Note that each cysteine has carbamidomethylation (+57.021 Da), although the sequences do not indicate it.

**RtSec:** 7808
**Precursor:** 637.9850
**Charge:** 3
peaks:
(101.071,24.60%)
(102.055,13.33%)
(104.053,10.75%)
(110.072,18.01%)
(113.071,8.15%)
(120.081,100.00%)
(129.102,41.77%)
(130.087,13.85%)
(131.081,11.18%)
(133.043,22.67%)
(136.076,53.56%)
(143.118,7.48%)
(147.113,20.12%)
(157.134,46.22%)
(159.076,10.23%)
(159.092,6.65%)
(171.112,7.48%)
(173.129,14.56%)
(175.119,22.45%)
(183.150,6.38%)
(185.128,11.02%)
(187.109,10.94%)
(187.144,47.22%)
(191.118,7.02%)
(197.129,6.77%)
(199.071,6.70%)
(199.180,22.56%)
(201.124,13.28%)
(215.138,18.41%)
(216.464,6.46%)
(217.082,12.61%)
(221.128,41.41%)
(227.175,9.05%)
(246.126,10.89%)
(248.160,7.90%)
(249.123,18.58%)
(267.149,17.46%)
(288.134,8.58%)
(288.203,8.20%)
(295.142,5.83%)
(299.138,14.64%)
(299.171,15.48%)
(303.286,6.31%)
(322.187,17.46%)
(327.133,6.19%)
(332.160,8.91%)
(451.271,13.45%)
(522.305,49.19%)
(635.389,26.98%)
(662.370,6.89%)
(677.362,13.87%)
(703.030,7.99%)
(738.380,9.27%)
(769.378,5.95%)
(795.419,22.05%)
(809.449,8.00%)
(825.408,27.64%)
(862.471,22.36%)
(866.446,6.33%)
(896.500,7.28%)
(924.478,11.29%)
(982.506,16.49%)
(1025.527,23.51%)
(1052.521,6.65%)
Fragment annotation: {"147.113": "y1", "662.370": "y6", "809.449": "y7", "1052.521": "y9", "227.175": "b2", "129.102": "y1-H2O", "130.087": "y1-NH3", "201.124": "y2-NH3", "199.180": "a2", "101.071": "imm Q", "102.055": "imm E", "104.053": "imm M", "120.081": "imm F"}
Proposed peptides:
1) IISESAQMNEFETLTAK (highly likely)
Molecular formula: C82H134N20O30S
Bonds covered: 5 of 16
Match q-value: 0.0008
Organism: Homo sapiens
Precursor neutral mass: 1910.933 Da

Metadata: The biological material was derived from Homo sapiens. Experimental condition: material: brain tissue; clinical group: idiopathic Parkinson's disease. The protease here was trypsin. How were the spectra acquired? On Q Exactive HF, using HCD.